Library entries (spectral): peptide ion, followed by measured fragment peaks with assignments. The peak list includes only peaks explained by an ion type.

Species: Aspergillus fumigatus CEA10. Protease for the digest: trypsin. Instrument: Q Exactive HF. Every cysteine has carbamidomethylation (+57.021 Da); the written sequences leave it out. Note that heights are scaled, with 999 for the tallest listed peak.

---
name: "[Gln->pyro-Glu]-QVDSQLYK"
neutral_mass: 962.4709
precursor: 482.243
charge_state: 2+
mass_to_charge: [129.102,130.086,136.076,147.113,175.071,183.113,185.056,203.067,211.108,216.097,310.177,313.115,326.135,331.124,395.158,413.167,423.258,534.290,638.350,753.379]
i: [256,271,211,470,79,999,91,78,253,95,314,106,141,132,88,102,168,77,134,160]
ann: ["y1-H2O+","y1-NH3+","imm(Y)","y1+","int(DS-CO)","a2+","int(DS-H2O)","int(DS)","b2+","int(SQ)","y2+","int(DSQ-H2O)","b3+","int(DSQ)","b4-H2O+","b4+","y3+","y4-NH3+","y5+","y6+"]
Confidence: 99%